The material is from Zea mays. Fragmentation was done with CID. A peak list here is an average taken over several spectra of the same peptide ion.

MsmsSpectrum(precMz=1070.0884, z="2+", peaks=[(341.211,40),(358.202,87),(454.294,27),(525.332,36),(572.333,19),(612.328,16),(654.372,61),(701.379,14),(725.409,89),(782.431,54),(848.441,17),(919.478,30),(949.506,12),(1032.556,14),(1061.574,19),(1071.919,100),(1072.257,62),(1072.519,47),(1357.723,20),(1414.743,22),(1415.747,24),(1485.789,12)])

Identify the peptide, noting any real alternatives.
  LQVLAEAGPDLIAFETIPNK 99%

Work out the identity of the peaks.
b7 725.41, y3 358.20, b6 654.37, b8 782.43, b3 341.21, b5 525.33, y8 919.48, b4 454.29, y13 M+1 1415.75, y13 1414.74, y12 1357.72, parent-NH3++ 1061.57, y5 572.33, y7 848.44, y9 1032.56, y6 701.38, y18++ 949.51, y14 1485.79

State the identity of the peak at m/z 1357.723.
The peak at m/z 1357.723 is the ion y12, which here means the last 12 residues (PDLIAFETIPNK), charge 1+.

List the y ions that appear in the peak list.
y3, y5, y6, y7, y8, y9, y12, y13, y14 and y18.